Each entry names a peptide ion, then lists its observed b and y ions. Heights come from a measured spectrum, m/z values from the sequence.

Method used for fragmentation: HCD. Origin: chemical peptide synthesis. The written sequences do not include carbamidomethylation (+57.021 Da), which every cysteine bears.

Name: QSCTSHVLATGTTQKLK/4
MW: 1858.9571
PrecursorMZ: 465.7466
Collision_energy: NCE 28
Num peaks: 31
147.11 54 y1
216.10 13 b2
260.20 24 y2
309.20 38 y5²⁺
351.14 13 b6²⁺
359.73 22 y6²⁺
388.24 34 y7²⁺
388.29 33 y3
400.67 4 b7²⁺
432.93 31 y12³⁺
438.76 55 y8²⁺
461.94 58 y13³⁺
474.28 51 y9²⁺
492.73 3 b9²⁺
495.62 100 y14³⁺
516.35 51 y4
530.82 71 y10²⁺
548.96 36 y15³⁺
571.96 15 b16³⁺
577.97 14 y16³⁺
580.36 38 y11²⁺
617.40 91 y5
648.89 13 y12²⁺
692.40 14 y13²⁺
701.27 4 b6
718.45 28 y6
742.93 16 y14²⁺
775.47 66 y7
876.51 38 y8
947.55 26 y9
1060.64 4 y10

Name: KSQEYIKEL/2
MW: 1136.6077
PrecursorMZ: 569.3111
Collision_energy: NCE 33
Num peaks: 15
132.10 19 y1
216.13 8 b2
261.14 9 y2
344.19 7 b3
389.24 41 y3
473.24 12 b4
502.32 9 y4
503.76 47 b8²⁺
636.30 29 b5
665.39 4 y5
749.38 100 b6
794.43 6 y6
877.48 43 b7
1006.52 6 b8
1009.52 16 y8

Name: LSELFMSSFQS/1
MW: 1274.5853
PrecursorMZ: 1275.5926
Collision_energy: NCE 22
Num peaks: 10
555.24 15 y5
590.32 14 b5
686.28 47 y6
721.36 42 b6
808.39 33 b7
833.35 28 y7
895.42 33 b8
1042.49 48 b9
1075.48 12 y9
1170.55 100 b10